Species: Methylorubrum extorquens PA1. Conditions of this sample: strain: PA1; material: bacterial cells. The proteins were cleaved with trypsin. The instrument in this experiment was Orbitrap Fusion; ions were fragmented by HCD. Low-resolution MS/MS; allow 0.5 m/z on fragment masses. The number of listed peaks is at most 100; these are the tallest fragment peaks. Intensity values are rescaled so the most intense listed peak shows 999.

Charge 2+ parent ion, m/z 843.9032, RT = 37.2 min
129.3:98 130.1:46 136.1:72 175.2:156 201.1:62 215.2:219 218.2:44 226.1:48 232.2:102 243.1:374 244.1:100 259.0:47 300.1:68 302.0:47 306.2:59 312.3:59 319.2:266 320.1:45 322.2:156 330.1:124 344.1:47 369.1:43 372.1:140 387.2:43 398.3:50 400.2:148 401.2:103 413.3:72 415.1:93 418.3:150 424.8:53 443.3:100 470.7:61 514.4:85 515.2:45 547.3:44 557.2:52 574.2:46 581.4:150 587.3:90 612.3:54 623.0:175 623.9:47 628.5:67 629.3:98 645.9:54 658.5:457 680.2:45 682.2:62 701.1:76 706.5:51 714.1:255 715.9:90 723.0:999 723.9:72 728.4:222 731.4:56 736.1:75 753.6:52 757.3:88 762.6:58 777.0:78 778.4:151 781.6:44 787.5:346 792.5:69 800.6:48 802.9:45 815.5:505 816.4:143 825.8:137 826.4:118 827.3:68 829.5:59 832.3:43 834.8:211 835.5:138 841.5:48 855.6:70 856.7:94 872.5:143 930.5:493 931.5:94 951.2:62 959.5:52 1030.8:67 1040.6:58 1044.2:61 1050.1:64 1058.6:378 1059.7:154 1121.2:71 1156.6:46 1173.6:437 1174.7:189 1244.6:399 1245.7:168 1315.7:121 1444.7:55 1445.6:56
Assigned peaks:
imm Y: 136.1
y1: 175.2
a2 or y2-NH3: 215.2
y2: 232.2
b2: 243.1
y3: 319.2
b3: 372.1
y4-H2O: 400.2
y4: 418.3
b4: 443.3
b5: 514.4
y5: 581.4
y10++: 587.3
y11++: 623.0
b6: 629.3
y12++: 658.5
y13-H2O++: 714.1
y13++: 723.0
y6: 728.4
y14-H2O++: 778.4
y14++: 787.5
y7: 815.5
y7 13C: 816.4
p-H2O++: 834.8
b8: 872.5
y8: 930.5
y8 13C: 931.5
b9: 959.5
y9-H2O: 1040.6
y9: 1058.6
y9 13C: 1059.7
y10-NH3: 1156.6
y10: 1173.6
y10 13C: 1174.7
y11: 1244.6
y11 13C: 1245.7
y12: 1315.7
y13: 1444.7
y13 13C: 1445.6
ID: IEEAADKDSFYVSGR (very strong)
PTMs: none; Formula: C73H111N19O27; Mass error: +1.3 ppm; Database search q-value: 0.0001; Protein match: Large ribosomal subunit assembly factor BipA (typA, A0A1S1P7R4); Position in protein: 346-360; Taxon: Methylorubrum extorquens; Measured neutral mass: 1685.792 Da; Residues the ladder does not order: none